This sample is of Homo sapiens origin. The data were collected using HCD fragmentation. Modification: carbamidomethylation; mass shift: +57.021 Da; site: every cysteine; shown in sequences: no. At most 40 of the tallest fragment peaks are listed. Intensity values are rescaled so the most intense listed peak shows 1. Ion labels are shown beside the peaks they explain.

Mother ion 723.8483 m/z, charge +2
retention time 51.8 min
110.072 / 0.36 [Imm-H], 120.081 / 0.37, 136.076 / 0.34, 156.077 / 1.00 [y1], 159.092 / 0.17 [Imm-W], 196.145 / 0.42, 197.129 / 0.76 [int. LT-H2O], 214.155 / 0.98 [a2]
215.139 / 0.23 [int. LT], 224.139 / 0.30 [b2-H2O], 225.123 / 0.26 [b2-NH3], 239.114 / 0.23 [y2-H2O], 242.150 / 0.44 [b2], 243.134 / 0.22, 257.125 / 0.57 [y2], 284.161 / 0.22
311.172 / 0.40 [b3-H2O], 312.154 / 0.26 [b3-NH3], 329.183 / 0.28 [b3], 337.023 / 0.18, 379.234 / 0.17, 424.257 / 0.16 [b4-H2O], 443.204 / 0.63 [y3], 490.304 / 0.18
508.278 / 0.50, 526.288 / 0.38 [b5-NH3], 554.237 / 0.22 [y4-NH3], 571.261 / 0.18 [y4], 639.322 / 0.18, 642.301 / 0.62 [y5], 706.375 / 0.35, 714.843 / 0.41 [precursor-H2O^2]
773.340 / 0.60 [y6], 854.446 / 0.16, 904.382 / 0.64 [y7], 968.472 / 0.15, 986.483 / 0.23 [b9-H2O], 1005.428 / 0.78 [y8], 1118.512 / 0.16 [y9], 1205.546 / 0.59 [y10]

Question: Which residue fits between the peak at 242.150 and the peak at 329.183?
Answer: The peaks are 87.033 apart, matching serine (S) with residue mass 87.032.

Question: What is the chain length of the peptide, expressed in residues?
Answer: 12 residues long.

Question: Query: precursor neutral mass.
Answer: That works out to 1445.682 Da: (m/z − 1.00728) × 2.

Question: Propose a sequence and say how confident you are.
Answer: QLSLTMMAQWTH, 99%

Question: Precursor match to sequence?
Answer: Taking 723.8470 as the calculated m/z, the error equals +1.7 ppm.

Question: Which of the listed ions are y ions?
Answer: y1, y2, y3, y4, y5, y6, y7, y8, y9 and y10.

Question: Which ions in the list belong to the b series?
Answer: b2 and b3.

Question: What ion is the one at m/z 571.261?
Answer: m/z 571.261, ion y4, the last 4 residues (QWTH), charge 1+.